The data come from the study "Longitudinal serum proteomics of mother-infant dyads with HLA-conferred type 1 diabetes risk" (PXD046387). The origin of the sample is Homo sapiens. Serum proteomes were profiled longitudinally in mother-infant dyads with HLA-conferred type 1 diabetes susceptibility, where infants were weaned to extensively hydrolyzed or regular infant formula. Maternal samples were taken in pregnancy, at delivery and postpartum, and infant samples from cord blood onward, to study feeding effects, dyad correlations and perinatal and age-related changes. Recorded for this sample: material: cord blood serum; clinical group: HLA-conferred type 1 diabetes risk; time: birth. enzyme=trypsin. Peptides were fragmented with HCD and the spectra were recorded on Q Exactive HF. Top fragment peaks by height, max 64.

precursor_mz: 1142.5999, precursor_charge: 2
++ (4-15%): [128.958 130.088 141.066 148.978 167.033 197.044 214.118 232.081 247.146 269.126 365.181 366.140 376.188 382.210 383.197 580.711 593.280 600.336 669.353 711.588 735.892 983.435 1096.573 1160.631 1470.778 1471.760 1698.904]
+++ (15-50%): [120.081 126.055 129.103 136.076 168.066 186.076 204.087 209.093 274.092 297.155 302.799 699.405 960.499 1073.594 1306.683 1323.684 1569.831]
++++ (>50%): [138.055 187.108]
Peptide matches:
#1 KAGTELVNFLSYFVELGTQPA (prob. 0.99)
Molecular formula: C106H162N24O32
Calculated mass: 2283.1787 Da
Error: +2.9 ppm
Bond coverage: 11 of 20
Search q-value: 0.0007
Matched peaks:
m/z 120.081: F immonium
m/z 136.076: Y immonium
m/z 187.108: y2+
m/z 214.118: internal VN
m/z 247.146: internal FV
m/z 297.155: y3-H2O+
m/z 376.188: internal FVE
m/z 600.336: b6+
m/z 699.405: b7+
m/z 735.892: b13++
m/z 960.499: b9+
m/z 1073.594: b10+
m/z 1160.631: b11+
m/z 1306.683: b12-NH3+
m/z 1323.684: b12+
m/z 1470.778: b13+
m/z 1471.760: y13+
m/z 1569.831: b14+
m/z 1698.904: b15+